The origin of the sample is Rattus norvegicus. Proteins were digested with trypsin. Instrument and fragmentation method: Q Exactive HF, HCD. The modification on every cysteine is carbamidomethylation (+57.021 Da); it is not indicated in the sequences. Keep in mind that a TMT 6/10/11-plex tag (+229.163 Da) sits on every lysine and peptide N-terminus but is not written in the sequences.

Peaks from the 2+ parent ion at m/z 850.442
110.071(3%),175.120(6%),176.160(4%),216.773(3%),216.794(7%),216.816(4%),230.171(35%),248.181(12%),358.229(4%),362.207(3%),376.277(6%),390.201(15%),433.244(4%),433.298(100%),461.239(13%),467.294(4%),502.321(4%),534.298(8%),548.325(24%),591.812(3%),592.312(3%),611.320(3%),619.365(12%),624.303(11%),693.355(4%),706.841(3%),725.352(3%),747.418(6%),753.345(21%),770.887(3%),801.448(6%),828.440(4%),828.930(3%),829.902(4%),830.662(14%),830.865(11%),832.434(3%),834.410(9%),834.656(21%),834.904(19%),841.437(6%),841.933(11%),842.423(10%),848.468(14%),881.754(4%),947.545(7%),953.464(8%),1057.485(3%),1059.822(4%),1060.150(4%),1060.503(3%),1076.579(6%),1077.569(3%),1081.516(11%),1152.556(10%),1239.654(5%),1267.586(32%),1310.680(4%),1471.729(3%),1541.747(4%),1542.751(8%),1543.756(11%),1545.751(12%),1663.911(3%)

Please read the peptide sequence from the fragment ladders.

At charge 2+, a precursor m/z of 850.442 gives a neutral mass of 1698.869 Da.

y series, reading in from the C-terminus, initial value water plus a proton (19.018):
y1 376.277: +357.259 = K(+229.16)
y2 433.298: +57.021 = G
y3 548.325: +115.027 = a gap consistent with D
y4 619.365: +71.040 = A
y5 747.418: +128.053 = Q
y6 848.468: +101.050 = T
y7 947.545: +99.077 = V
y8 1076.579: +129.034 = E
y9 1239.654: +163.075 = Y
y10 1310.680: +71.026 = A
From: last y ion; to: whole peptide (MH+); difference: 389.20 = C(+57.02) with the terminal +229.16

Reading from the N-terminal end, the b series starts at a proton (1.007):
b1 390.201: +389.194 = C(+57.02) with the terminal +229.16
b2 461.239: +71.038 = A
b3 624.303: +163.064 = Y
b4 753.345: +129.042 = E
b6 953.464: +200.119 = possibly L/I + S, or T + V (order not shown)
b7 1081.516: +128.052 = Q
b8 1152.556: +71.040 = A
b9 1267.586: +115.030 = a gap consistent with D
Difference between MH+ less water and the last b ion: 414.28 = possibly G + K(+229.16) (order not shown)

Sequence with mass gaps: CAYEVTQA(115.030 Da)GK.

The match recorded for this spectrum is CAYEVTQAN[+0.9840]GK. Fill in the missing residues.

Gap 115.030 -> N[+0.9840] (115.027)
Whole peptide: calculated 1698.865 Da, measured 1698.869.

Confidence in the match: very strong
Ions assigned: 376.277 (y1); 433.298 (y2); 548.325 (y3); 619.365 (y4); 747.418 (y5); 848.468 (y6); 947.545 (y7); 1076.579 (y8); 1239.654 (y9); 1310.680 (y10); 390.201 (b1); 461.239 (b2); 624.303 (b3); 753.345 (b4); 953.464 (b6); 1081.516 (b7); 1152.556 (b8); 1267.586 (b9); 611.320 (y9-H2O++); 834.410 (b5-H2O); 362.207 (a1); 433.244 (a2); 725.352 (a4); 841.437 (parent-H2O++); 841.933 (parent-NH3++); 230.171 (whole tag)